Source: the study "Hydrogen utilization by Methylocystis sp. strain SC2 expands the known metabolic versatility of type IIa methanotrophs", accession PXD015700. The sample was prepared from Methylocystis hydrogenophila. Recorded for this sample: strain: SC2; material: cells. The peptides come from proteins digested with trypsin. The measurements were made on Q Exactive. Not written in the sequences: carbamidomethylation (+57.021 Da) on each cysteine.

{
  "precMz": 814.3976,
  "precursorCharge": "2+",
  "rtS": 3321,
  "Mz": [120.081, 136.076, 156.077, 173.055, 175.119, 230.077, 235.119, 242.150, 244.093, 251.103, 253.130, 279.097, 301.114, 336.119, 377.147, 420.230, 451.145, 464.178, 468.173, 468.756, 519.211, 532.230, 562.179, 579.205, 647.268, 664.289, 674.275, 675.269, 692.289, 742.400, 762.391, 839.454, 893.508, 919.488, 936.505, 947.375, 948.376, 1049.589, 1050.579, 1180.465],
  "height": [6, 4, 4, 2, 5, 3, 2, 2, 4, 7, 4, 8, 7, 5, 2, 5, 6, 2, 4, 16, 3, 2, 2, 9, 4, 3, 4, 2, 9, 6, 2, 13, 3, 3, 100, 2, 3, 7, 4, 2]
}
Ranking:
- DYGDQLPPPGLYHR	99%
Precursor mass error: +1.0 ppm
Share of listed intensity explained: 82%
Bonds covered: 8 of 13
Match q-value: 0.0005
Protein match: DNA-binding transcriptional regulator NtrC (ntrC, A0A3G8M5N9)
Residues the ladder does not order: D1-Y2, P9-H13
Fragment annotation: 136.076 = imm Y; 173.055 = int(GD); 175.119 = y1; 242.150 = int(QL); 244.093 = int(DQ); 251.103 = a2; 279.097 = b2; 301.114 = int(GDQ); 336.119 = b3; 420.230 = y7 2+; 451.145 = b4; 464.178 = int(YGDQ); 468.756 = y8 2+; 562.179 = b5-NH3; 579.205 = b5; 664.289 = a6; 674.275 = b6-H2O; 675.269 = b6-NH3; 692.289 = b6; 742.400 = y6; 839.454 = y7; 936.505 = y8; 1049.589 = y9